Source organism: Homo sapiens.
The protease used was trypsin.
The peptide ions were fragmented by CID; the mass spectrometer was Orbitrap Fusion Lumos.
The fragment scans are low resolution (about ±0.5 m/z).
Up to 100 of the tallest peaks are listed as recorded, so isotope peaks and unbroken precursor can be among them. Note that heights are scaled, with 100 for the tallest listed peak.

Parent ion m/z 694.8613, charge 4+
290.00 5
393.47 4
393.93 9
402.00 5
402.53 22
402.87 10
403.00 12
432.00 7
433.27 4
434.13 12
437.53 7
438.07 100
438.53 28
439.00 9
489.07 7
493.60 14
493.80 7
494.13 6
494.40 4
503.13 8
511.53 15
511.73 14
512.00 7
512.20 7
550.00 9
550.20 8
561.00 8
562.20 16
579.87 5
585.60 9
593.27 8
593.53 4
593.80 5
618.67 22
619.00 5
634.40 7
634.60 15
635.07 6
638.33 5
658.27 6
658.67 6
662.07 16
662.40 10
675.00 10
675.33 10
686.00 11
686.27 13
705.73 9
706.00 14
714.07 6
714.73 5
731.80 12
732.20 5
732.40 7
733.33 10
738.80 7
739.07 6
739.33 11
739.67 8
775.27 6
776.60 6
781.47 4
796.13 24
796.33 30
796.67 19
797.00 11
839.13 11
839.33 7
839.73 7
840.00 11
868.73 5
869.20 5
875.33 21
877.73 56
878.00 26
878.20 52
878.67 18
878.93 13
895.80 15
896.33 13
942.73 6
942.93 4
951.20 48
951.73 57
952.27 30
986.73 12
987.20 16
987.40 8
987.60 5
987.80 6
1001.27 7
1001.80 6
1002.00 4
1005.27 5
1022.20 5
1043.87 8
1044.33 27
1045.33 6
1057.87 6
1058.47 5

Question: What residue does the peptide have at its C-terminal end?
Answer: Arginine, R.

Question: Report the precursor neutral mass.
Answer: Subtract 1.00728 from the m/z and multiply the result by 4: 2775.416 Da.

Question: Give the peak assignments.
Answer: 432.00 y3 | 561.00 y4 | 662.07 y5 | 775.27 y6 | 618.67 y10++ | 675.33 y11++ | 731.80 y12++ | 796.33 y13++ | 877.73 y14++ | 951.73 y15++ | 987.20 y16++ | 1044.33 y17++ | 434.13 b1 | 562.20 b2 | 875.33 b5 | 438.07 b5++ | 839.33 b11++ | 895.80 b12++

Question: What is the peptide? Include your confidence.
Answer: [+304.2071]-EQQNAFYEILHLPNLTEEQR (prob. 0.99)